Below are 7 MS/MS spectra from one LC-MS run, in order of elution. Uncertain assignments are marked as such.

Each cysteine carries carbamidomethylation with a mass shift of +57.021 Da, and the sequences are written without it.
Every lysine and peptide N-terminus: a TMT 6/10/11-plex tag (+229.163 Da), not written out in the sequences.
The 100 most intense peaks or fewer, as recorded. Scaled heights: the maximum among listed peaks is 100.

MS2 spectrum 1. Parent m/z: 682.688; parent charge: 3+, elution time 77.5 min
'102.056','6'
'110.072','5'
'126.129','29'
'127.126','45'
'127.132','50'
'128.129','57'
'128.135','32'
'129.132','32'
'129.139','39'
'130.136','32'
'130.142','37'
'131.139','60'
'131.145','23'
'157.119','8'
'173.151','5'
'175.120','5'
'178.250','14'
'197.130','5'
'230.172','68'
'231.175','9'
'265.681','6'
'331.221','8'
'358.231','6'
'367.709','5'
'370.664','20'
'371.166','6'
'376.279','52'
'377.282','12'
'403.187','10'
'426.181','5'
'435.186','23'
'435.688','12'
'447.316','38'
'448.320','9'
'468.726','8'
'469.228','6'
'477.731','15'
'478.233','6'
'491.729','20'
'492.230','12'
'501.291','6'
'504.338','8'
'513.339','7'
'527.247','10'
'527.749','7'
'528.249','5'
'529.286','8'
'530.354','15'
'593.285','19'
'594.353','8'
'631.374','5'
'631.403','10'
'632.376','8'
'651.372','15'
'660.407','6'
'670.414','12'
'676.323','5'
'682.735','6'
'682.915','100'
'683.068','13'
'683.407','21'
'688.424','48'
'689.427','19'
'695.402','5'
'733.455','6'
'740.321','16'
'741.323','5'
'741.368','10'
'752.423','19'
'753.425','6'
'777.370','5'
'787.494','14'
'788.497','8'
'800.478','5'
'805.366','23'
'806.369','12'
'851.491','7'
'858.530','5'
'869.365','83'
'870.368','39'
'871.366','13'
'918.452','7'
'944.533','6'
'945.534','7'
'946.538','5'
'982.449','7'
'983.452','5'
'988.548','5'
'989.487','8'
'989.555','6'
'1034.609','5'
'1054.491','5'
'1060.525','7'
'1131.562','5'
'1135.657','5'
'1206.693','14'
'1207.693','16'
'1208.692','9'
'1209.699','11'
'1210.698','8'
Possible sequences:
#1 M[Dioxidation]TDMEIAAAVGTM[Oxidation]AK	0.55
#2 MTDM[Dioxidation]EIAAAVGTM[Oxidation]AK	0.35
Too few site-determining ions to place the modification firmly.
Precursor neutral mass: 2045.042 Da
Identified fragments for the leading candidate:
mz,ion
376.28,y1
447.32,y2
594.35,y3
695.40,y4
752.42,y5
851.49,y6
740.32,b4
869.37,b5
982.45,b6
530.35,y3-CH4SO
631.40,y4-CH4SO
688.42,y5-CH4SO
367.71,y5-H2O++
787.49,y6-CH4SO
858.53,y7-CH4SO
102.06,imm(E)
230.17,tag ion
126.13,tag reporter
127.13,tag reporter
127.13,tag reporter
128.13,tag reporter
128.14,tag reporter
129.13,tag reporter
129.14,tag reporter
130.14,tag reporter
130.14,tag reporter
131.14,tag reporter
131.15,tag reporter
231.18,tag ion isotope
377.28,y1 isotope
448.32,y2 isotope
689.43,y5-CH4SO isotope
741.32,b4 isotope
753.43,y5 isotope
788.50,y6-CH4SO isotope
870.37,b5 isotope
871.37,b5 2nd isotope
983.45,b6 isotope

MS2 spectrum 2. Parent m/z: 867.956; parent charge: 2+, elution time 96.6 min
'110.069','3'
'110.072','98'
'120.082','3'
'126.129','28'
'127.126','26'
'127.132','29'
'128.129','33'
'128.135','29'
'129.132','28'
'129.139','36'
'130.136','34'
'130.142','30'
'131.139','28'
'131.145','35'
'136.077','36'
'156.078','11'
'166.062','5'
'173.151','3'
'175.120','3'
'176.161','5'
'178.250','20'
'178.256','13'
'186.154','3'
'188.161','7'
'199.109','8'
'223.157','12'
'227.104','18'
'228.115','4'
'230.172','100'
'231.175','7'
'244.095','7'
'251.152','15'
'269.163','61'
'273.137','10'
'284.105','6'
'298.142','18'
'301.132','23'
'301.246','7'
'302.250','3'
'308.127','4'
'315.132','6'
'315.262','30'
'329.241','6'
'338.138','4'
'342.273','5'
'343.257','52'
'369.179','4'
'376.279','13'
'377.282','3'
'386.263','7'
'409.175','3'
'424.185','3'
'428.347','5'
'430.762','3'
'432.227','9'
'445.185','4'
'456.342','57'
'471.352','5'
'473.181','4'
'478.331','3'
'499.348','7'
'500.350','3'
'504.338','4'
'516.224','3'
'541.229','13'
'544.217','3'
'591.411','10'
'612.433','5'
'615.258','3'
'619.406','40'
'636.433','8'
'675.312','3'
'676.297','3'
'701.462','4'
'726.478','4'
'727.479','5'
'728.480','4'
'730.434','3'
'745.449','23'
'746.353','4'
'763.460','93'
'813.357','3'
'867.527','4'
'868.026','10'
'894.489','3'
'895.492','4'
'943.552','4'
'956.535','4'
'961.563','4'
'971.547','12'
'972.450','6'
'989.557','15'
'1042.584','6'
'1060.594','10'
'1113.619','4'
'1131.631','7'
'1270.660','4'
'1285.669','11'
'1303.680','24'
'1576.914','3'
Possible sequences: unassigned
Precursor neutral mass: 1733.897 Da

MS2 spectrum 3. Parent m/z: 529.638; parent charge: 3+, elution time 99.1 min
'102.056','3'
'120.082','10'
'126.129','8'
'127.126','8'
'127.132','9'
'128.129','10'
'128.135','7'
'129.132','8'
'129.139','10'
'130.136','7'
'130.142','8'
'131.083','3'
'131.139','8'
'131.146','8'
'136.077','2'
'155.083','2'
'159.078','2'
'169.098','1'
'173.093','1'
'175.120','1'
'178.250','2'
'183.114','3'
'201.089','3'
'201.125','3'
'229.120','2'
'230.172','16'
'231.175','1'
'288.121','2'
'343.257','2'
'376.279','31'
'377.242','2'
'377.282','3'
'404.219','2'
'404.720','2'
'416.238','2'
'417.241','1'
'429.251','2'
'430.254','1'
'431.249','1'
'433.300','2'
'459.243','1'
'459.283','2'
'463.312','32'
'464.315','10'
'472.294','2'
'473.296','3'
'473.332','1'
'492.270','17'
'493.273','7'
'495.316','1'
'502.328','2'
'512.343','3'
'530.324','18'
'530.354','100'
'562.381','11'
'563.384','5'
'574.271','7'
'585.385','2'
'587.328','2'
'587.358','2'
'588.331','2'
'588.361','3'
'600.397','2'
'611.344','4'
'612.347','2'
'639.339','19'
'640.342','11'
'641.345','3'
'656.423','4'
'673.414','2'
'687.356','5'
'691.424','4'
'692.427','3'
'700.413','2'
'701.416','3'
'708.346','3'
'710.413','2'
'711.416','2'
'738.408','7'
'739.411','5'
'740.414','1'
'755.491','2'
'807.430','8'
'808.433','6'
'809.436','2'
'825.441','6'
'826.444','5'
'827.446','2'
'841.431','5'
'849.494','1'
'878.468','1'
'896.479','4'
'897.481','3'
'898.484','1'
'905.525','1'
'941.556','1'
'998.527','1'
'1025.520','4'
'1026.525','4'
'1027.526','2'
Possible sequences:
#1 FDFVSAEVSK	0.99
Calculated monoisotopic mass: 1585.8758 Da | Precursor neutral mass: 1585.892 Da
Identified fragments:
mz,ion
376.28,y1
463.31,y2
562.38,y3
691.42,y4
849.49,y6
377.24,b1
492.27,b2
639.34,b3
738.41,b4
825.44,b5
896.48,b6
1025.52,b7
673.41,y4-H2O
807.43,b5-H2O
878.47,b6-H2O
611.34,a3
710.41,a4
131.08,int(SA-CO)
159.08,int(SA)
173.09,int(AE-CO)
201.09,int(AE)
201.13,int(EV-CO)
229.12,int(EV)
288.12,int(SAE)
102.06,imm(E)
120.08,imm(F)
230.17,tag ion
126.13,tag reporter
127.13,tag reporter
127.13,tag reporter
128.13,tag reporter
128.14,tag reporter
129.13,tag reporter
129.14,tag reporter
130.14,tag reporter
130.14,tag reporter
131.14,tag reporter
131.15,tag reporter
231.18,tag ion isotope
377.28,y1 isotope
464.32,y2 isotope
493.27,b2 isotope
563.38,y3 isotope
612.35,a3 isotope
640.34,b3 isotope
641.35,b3 2nd isotope
692.43,y4 isotope
739.41,b4 isotope
740.41,b4 2nd isotope
808.43,b5-H2O isotope
809.44,b5-H2O 2nd isotope
826.44,b5 isotope
827.45,b5 2nd isotope
897.48,b6 isotope
898.48,b6 2nd isotope
1026.53,b7 isotope
1027.53,b7 2nd isotope

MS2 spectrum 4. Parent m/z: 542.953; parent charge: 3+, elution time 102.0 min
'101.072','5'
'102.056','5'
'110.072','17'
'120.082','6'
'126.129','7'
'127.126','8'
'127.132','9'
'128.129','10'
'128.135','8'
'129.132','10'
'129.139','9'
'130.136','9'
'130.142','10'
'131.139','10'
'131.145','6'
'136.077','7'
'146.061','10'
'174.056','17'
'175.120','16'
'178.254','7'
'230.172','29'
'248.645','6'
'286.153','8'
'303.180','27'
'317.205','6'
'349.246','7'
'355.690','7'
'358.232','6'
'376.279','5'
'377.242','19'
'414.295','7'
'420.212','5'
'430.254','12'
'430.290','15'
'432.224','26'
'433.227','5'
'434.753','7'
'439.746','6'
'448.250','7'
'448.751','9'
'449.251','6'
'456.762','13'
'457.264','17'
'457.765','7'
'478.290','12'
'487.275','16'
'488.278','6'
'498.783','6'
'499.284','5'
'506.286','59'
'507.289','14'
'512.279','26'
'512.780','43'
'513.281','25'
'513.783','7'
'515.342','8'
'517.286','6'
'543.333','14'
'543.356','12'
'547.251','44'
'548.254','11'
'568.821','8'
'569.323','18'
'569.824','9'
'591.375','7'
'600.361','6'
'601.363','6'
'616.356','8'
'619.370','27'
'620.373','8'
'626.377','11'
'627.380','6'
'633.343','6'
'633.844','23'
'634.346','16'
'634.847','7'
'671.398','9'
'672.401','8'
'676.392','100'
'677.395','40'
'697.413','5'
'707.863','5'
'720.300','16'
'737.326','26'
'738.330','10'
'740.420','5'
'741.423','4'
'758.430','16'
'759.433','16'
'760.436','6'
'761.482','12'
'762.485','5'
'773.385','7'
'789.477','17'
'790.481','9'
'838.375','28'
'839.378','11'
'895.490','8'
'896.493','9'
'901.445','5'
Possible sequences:
#1 FELGLTW[Trp->Kynurenin]DEQR	0.90
Calculated monoisotopic mass: 1625.8252 Da | Precursor neutral mass: 1625.837 Da
Identified fragments:
mz,ion
175.12,y1
303.18,y2
432.22,y3
547.25,y4
737.33,y5
838.38,y6
377.24,b1
506.29,b2
619.37,b3
676.39,b4
789.48,b5
286.15,y2-NH3
720.30,y5-NH3
349.25,a1
478.29,a2
591.38,a3
761.48,a5
101.07,imm(Q)
102.06,imm(E)
120.08,imm(F)
230.17,tag ion
126.13,tag reporter
127.13,tag reporter
127.13,tag reporter
128.13,tag reporter
128.14,tag reporter
129.13,tag reporter
129.14,tag reporter
130.14,tag reporter
130.14,tag reporter
131.14,tag reporter
131.15,tag reporter
433.23,y3 isotope
507.29,b2 isotope
548.25,y4 isotope
620.37,b3 isotope
677.40,b4 isotope
738.33,y5 isotope
762.49,a5 isotope
790.48,b5 isotope
839.38,y6 isotope

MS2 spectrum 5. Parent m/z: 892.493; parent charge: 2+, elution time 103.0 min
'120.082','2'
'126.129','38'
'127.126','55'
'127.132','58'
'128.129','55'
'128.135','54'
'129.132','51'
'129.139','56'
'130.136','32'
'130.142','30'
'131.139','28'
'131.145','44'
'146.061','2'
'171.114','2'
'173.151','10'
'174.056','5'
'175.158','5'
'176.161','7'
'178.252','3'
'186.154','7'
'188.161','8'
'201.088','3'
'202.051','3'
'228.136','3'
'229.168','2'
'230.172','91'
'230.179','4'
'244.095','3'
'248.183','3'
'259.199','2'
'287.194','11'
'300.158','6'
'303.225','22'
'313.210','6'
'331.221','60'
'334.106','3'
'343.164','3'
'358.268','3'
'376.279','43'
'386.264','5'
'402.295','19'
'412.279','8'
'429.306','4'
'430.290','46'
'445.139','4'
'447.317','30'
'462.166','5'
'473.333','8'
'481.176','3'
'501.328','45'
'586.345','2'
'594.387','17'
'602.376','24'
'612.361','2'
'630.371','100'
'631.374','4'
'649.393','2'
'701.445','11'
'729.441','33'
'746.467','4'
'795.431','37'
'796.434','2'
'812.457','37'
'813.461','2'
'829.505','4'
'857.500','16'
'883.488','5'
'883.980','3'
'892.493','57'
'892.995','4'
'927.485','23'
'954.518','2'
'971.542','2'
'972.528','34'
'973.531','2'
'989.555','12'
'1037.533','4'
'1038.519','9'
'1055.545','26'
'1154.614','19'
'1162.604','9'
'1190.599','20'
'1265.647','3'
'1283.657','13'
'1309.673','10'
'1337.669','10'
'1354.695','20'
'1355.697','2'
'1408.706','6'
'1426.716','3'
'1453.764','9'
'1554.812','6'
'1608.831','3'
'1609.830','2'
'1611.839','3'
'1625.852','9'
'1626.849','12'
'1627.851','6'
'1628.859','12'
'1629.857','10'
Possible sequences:
#1 TVAEVQDW[Dioxidation]FAK	0.90
Calculated monoisotopic mass: 1782.9558 Da | Precursor neutral mass: 1782.971 Da
Identified fragments:
mz,ion
376.28,y1
447.32,y2
594.39,y3
812.46,y4
927.49,y5
1055.55,y6
1154.61,y7
1283.66,y8
1354.70,y9
1453.76,y10
331.22,b1
430.29,b2
501.33,b3
630.37,b4
729.44,b5
857.50,b6
972.53,b7
1190.60,b8
1337.67,b9
1408.71,b10
358.27,y1-H2O
429.31,y2-H2O
795.43,y4-NH3
1037.53,y6-H2O
1038.52,y6-NH3
1265.65,y8-H2O
412.28,b2-H2O
612.36,b4-H2O
954.52,b7-H2O
303.23,a1
402.30,a2
473.33,a3
602.38,a4
701.45,a5
829.51,a6
1162.60,a8
1309.67,a9
883.49,p-H2O++
892.49,p++
171.11,int(VA)
201.09,int(AE)
228.14,int(VQ)
244.10,int(QD)
300.16,int(VAE)
334.11,int(DW[Dioxidation])
343.16,int(VQD)
462.17,int(QDW[Dioxidation])
481.18,int(DW[Dioxidation]F)
120.08,imm(F)
230.17,tag ion
126.13,tag reporter
127.13,tag reporter
127.13,tag reporter
128.13,tag reporter
128.14,tag reporter
129.13,tag reporter
129.14,tag reporter
130.14,tag reporter
130.14,tag reporter
131.14,tag reporter
131.15,tag reporter
631.37,b4 isotope
796.43,y4-NH3 isotope
813.46,y4 isotope
893.00,p++ isotope
973.53,b7 isotope
1355.70,y9 isotope

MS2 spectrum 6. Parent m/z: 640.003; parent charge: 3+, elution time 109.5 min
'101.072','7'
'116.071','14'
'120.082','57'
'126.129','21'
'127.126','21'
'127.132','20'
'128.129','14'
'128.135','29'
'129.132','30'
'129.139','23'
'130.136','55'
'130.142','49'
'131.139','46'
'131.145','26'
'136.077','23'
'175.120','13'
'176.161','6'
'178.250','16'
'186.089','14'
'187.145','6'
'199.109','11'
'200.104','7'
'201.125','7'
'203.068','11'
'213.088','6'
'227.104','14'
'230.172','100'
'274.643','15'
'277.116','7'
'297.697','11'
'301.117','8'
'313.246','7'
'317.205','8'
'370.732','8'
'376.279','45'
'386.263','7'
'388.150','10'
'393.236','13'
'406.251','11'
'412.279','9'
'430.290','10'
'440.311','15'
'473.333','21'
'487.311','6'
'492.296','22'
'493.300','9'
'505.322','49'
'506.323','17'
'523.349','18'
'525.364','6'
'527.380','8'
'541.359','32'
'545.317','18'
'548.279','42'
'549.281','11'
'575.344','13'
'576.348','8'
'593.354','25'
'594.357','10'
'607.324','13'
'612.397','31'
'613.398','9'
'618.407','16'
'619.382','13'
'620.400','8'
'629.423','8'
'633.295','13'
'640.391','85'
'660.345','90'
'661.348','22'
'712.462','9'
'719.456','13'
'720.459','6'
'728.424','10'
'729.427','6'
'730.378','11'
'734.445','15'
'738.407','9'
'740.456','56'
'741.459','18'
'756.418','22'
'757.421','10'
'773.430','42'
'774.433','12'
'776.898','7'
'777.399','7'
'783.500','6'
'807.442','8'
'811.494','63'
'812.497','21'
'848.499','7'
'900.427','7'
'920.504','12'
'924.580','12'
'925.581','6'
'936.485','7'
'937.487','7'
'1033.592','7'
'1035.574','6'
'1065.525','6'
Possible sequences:
#1 YLSYPEETVDGLFR	0.99
Calculated monoisotopic mass: 1916.9723 Da | Precursor neutral mass: 1916.987 Da
Identified fragments:
mz,ion
175.12,y1
492.30,y4
607.32,y5
807.44,y7
936.49,y8
1065.53,y9
393.24,b1
593.35,b3
756.42,b4
575.34,b3-H2O
738.41,b4-H2O
728.42,a4
120.08,imm(F)
136.08,imm(Y)
230.17,tag ion
126.13,tag reporter
127.13,tag reporter
127.13,tag reporter
128.13,tag reporter
128.14,tag reporter
129.13,tag reporter
129.14,tag reporter
130.14,tag reporter
130.14,tag reporter
131.14,tag reporter
131.15,tag reporter
493.30,y4 isotope
576.35,b3-H2O isotope
594.36,b3 isotope
729.43,a4 isotope
757.42,b4 isotope
937.49,y8 isotope

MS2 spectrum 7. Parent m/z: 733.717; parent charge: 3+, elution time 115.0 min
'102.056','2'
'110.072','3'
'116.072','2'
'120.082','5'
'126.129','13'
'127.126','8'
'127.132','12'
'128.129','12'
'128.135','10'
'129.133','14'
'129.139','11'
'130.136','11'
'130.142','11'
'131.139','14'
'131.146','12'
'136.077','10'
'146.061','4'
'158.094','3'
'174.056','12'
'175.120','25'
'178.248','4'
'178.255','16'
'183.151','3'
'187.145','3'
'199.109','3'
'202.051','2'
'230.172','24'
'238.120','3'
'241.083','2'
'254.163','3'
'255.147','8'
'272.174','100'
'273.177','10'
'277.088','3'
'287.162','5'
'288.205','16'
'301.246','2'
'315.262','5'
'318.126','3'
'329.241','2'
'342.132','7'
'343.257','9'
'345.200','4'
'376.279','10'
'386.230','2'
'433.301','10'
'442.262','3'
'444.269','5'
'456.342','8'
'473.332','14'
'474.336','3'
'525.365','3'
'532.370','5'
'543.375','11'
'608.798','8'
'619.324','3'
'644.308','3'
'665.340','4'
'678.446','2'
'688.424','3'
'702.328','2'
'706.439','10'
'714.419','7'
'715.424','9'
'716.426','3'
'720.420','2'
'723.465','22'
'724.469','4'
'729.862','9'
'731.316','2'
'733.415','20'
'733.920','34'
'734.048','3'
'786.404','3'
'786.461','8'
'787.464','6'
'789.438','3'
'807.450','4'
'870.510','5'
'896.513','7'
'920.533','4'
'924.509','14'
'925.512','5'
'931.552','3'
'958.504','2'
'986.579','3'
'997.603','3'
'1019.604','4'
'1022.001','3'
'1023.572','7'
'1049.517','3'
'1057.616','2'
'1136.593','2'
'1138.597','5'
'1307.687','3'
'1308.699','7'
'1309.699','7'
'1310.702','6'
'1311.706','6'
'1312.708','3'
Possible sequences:
#1 ILSYW[Dioxidation]M[Oxidation]EEGVTIIDPR	0.90
Calculated monoisotopic mass: 2198.1132 Da | Precursor neutral mass: 2198.129 Da
Identified fragments:
mz,ion
175.12,y1
272.17,y2
714.42,y6
870.51,y8
343.26,b1
456.34,b2
543.38,b3
706.44,b4
924.51,b5
158.09,y1-NH3
254.16,y2-H2O
255.15,y2-NH3
525.37,b3-H2O
688.42,b4-H2O
1136.59,b7-CH4SO
315.26,a1
678.45,a4
896.51,a5
102.06,imm(E)
136.08,imm(Y)
230.17,tag ion
126.13,tag reporter
127.13,tag reporter
127.13,tag reporter
128.13,tag reporter
128.14,tag reporter
129.13,tag reporter
129.14,tag reporter
130.14,tag reporter
130.14,tag reporter
131.14,tag reporter
131.15,tag reporter
273.18,y2 isotope
925.51,b5 isotope

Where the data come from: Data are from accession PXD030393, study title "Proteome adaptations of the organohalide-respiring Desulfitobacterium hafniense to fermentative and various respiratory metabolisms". The specimen is from Desulfitobacterium hafniense DCB-2. Recorded for this sample: strain: DCB-2; material: cells; extract: OFF-Gel peptide fraction; fraction: 01. Protease for the digest: trypsin. Fragmentation: HCD; instrument: Orbitrap Fusion Lumos.